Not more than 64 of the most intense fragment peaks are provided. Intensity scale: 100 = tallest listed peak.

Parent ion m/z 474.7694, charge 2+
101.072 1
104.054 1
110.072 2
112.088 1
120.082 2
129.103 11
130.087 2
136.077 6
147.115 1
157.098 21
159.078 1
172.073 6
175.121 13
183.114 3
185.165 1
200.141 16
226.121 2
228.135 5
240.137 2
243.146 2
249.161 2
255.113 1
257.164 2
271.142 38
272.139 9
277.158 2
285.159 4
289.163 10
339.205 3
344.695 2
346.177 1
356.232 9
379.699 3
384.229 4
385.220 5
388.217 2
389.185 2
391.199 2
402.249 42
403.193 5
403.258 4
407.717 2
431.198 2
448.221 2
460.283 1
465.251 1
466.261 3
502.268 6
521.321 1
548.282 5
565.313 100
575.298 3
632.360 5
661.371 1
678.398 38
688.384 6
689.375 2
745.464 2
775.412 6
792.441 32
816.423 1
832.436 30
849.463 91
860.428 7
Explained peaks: {"112.088": "imm(R-NH3)", "129.103": "a2+", "136.077": "imm(Y)", "157.098": "b2+", "172.073": "GN internal", "175.121": "y1+", "200.141": "NL-CO internal", "228.135": "NL internal", "243.146": "a3+", "249.161": "LY-CO internal", "271.142": "b3+", "272.139": "y2-NH3+", "277.158": "LY internal", "285.159": "GNL internal", "289.163": "y2+", "356.232": "a4+", "384.229": "b4+", "385.220": "y3-NH3+", "391.199": "NLY internal", "402.249": "y3+", "448.221": "GNLY internal", "466.261": "prec-NH3++", "548.282": "y4-NH3+", "565.313": "y4+", "661.371": "y5-NH3+", "678.398": "y5+", "775.412": "y6-NH3+", "792.441": "y6+", "832.436": "y7-NH3+", "849.463": "y7+"}
Top candidate: VGNLYLNR
Confidence in the match: confident
Other contenders: none
PTMs: none
Intensity explained: 86%
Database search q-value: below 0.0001
Measured neutral mass: 947.524 Da
Order taken from the database: none

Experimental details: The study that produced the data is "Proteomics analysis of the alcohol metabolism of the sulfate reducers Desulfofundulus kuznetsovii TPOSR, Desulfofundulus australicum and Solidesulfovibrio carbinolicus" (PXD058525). The sample: material: cells; genotype: wild type; treatment: electron donor: ethanol; dose: 20 mM; medium: sulfate basal medium with cobalt and vitamin B12; time: mid-exponential phase. The protease here was trypsin. The instrument in this experiment was Orbitrap Exploris 480; ions were fragmented by HCD.